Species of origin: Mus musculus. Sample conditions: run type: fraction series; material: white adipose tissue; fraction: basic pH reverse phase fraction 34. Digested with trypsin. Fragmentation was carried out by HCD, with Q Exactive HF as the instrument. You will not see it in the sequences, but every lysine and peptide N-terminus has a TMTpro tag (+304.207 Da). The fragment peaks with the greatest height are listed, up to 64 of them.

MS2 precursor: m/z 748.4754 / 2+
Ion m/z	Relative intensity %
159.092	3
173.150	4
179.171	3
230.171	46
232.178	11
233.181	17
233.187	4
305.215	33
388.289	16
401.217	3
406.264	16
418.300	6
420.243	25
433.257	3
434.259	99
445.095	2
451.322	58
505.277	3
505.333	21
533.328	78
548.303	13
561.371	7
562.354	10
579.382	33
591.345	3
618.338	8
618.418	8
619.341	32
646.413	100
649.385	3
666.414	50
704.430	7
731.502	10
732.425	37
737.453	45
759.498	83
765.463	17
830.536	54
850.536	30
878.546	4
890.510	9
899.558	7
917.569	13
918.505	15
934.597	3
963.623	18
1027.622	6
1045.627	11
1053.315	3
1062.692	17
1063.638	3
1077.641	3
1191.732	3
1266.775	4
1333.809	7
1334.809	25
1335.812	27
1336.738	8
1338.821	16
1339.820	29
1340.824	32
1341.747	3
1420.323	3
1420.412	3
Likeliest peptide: EVLLASQK - 99%
Elemental formula: C55[13C]14H120N12[15N]4O19
Theoretical neutral mass: 1494.9267 Da
Mass error: +6.4 ppm
Explained intensity: 64%
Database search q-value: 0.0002
Observed mass: 1494.936 Da
Residues whose order the peaks leave open: none
Fragment annotation:
- 305.22: intact tag
- 406.26: a1
- 434.26: b1
- 451.32: y1
- 505.33: a2
- 533.33: b2
- 561.37: y2-18
- 562.35: y2-17
- 579.38: y2
- 618.42: a3
- 646.41: b3
- 649.39: y3-17
- 666.41: y3
- 731.50: a4
- 737.45: y4
- 759.50: b4
- 830.54: b5
- 850.54: y5
- 899.56: b6-18
- 917.57: b6
- 963.62: y6
- 1027.62: b7-18
- 1045.63: b7
- 1062.69: y7
Looks chimeric with: DQALWQK/2 at m/z 748.94, with b2 548.30, b3 619.34, b4 732.43, y3 765.46, y4 878.55, b5 918.51, y6 1077.64